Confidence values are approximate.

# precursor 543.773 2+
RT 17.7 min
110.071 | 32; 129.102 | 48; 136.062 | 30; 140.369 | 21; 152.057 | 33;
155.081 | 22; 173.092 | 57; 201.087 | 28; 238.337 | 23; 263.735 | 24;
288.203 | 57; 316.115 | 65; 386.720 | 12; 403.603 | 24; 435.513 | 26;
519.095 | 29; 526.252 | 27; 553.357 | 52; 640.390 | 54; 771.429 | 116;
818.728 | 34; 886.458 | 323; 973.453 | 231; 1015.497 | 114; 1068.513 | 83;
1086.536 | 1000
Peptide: AEDMSHKRL
Match probability: 99%
Other candidates: none
Mods: none
Formula: C44H75N15O15S
Monoisotopic mass: 1085.5288 Da
Backbone bonds with an ion: 6 of 8
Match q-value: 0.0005
Neutral mass: 1085.531 Da
Order not fixed by the main ion series: H6-K7, R8-L9
Annotated peaks:
110.071 | 32 (immonium H); 129.102 | 48 (?); 136.062 | 30 (?); 140.369 | 21 (?); 152.057 | 33 (?);
155.081 | 22 (?); 173.092 | 57 (a2); 201.087 | 28 (b2); 238.337 | 23 (?); 263.735 | 24 (?);
288.203 | 57 (y2); 316.115 | 65 (b3); 386.720 | 12 (?); 403.603 | 24 (?); 435.513 | 26 (?);
519.095 | 29 (?); 526.252 | 27 (?); 553.357 | 52 (y4); 640.390 | 54 (y5); 771.429 | 116 (y6);
818.728 | 34 (?); 886.458 | 323 (y7); 973.453 | 231 (?); 1015.497 | 114 (y8); 1068.513 | 83 (?);
1086.536 | 1000 (prec)

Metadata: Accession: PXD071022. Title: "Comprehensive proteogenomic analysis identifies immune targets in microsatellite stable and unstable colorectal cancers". Taxonomy: Homo sapiens. Conditions of this sample: material: primary tumor tissue (sigmoid colon); clinical group: colon adenocarcinoma; extract: HLA class I peptides (W6/32 immunoprecipitation). Protease digestion: not performed. Spectrometer: Orbitrap Ascend.